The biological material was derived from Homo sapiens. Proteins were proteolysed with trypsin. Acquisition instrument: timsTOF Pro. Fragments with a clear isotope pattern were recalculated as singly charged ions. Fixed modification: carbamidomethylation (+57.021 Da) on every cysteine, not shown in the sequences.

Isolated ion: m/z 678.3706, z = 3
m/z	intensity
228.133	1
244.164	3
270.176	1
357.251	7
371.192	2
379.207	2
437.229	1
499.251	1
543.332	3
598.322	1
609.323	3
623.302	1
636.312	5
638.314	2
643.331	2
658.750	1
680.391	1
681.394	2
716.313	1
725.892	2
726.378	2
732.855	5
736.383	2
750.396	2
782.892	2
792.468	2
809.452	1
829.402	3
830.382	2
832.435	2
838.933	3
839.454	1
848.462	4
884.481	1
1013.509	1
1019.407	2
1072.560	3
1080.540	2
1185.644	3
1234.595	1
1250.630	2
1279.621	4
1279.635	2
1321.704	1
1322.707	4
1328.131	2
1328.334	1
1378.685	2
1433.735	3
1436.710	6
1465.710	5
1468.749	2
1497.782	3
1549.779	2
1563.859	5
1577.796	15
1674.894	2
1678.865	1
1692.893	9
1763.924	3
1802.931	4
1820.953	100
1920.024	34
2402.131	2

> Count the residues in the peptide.
It has 17 residues.

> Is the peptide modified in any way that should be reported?
No, none to report.

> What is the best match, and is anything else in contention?
IVGAEIQHITYQHWLPK 99%

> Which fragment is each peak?
1820.953 is y15; 1920.024 is y16; 1692.893 is y13; 357.251 is y3; 1563.859 is y12; 1802.931 is y15-H2O; 848.462 is b8; 1322.707 is y10; 244.164 is y2; 1072.560 is y8; 1763.924 is y14; 1433.735 is y11-NH3; 543.332 is y4; 838.933 is b14++; 1185.644 is y9; 725.892 is y11++; 379.207 is internal IQH; 1674.894 is y13-H2O; 371.192 is internal EIQ; 680.391 is y5; 228.133 is internal VGA; 437.229 is internal HWL

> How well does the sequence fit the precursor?
Referenced to the computed m/z of 678.3704, the error is +0.3 ppm.

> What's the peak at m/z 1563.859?
The m/z 1563.859 peak is y12, meaning the last 12 residues (IQHITYQHWLPK), charge 1+.

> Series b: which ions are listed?
b8 and b14.